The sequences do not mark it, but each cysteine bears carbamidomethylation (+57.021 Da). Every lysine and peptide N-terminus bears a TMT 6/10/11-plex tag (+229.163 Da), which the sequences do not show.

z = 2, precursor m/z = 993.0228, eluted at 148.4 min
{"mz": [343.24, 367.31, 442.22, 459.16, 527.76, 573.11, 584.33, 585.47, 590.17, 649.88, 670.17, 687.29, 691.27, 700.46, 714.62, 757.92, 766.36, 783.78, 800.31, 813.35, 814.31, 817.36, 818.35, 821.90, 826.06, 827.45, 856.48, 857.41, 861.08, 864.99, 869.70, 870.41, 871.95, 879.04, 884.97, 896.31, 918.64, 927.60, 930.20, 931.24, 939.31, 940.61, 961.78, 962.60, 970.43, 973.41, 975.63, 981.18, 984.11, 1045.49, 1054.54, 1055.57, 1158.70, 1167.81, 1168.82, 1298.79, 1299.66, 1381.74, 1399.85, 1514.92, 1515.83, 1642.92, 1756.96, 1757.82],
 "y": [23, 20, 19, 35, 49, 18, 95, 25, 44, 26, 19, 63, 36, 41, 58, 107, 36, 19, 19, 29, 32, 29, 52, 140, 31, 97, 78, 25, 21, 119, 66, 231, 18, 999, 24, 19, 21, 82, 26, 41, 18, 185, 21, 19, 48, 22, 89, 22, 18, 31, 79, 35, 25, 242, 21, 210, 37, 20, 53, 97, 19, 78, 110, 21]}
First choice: HAFEIINLMTDQNPI (prob. 99%)
Modified residues: only the fixed ones
Molecular formula: C86[13C]4H142N21[15N]O26S
Theoretical neutral mass: 1984.0291 Da
Bond coverage: 12 of 14
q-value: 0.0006
Source protein: 40S ribosomal protein S5-2 (PAPYR_2054, A0ABQ8UT22)
Taxon: Paratrimastix pyriformis
Peptide ends: one end was not made by the enzyme
Order taken from the database: A2-E4
Ion assignments:
879.04 b13(2+)
1167.81 b8
1298.79 b9
940.61 b6
821.90 b12(2+)
1756.96 b13
757.92 b11(2+)
1514.92 b11
827.45 b5
584.33 b8(2+)
927.60 b14(2+)
1054.54 b7
1642.92 b12
687.29 y6
714.62 b4
1399.85 b10
818.35 y7
1299.66 b9 isotope
1055.57 b7 isotope
1045.49 y9
1158.70 y10
343.24 y3
1168.82 b8 isotope
1757.82 b13 isotope
367.31 b1
1381.74 b10-H2O
1515.83 b11 isotope

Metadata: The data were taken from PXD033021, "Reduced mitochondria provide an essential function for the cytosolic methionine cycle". Sample origin: Paratrimastix pyriformis. The sample: material: cells; tmt channels: differential centrifugation subcellular fractions (LOPIT). Proteolysis was carried out with trypsin. MS2 spectra: CID, acquired on Orbitrap Fusion. Fragment masses are of low resolution, good to about 0.5 m/z.